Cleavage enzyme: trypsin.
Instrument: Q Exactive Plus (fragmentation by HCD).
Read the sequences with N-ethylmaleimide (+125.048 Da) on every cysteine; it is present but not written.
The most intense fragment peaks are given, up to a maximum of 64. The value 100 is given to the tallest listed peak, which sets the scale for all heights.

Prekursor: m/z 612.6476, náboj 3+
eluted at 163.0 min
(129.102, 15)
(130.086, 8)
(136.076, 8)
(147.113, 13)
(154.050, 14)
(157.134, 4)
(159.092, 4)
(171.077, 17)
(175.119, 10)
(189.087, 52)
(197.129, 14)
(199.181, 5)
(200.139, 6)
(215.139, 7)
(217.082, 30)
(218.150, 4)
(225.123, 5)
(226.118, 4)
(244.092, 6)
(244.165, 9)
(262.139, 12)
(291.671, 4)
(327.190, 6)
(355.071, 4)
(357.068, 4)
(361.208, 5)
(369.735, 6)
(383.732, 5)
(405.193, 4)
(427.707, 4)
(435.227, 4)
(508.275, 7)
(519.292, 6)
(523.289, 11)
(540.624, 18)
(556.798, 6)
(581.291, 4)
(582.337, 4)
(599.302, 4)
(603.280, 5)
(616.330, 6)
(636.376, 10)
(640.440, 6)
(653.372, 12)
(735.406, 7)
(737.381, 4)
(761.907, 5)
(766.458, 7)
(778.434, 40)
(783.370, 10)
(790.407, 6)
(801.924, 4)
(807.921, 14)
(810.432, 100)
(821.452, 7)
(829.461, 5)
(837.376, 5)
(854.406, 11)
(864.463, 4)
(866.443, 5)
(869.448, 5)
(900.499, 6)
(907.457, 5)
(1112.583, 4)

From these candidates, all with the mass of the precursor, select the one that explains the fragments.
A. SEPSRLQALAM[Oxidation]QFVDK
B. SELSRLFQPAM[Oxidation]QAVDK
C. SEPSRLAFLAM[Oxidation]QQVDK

A.

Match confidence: very strong
Annotation: 129.102 y(1)-18, 130.086 y(1)-17, 147.113 y(1), 189.087 a(2), 217.082 b(2), 262.139 y(2), 361.208 y(3), 427.707 y(7)^2, 435.227 b(8)^2, 508.275 y(4), 540.624 y(14)^3, 582.337 internal PSRLQ, 653.372 internal PSRLQA, 761.907 y(13)^2, 778.434 y(14)-64^2, 783.370 y(6), 790.407 y(7)-64, 801.924 y(14)-17^2, 810.432 y(14)^2, 837.376 y(7)-17, 854.406 y(7), 866.443 y(15)-17^2, 869.448 b(8)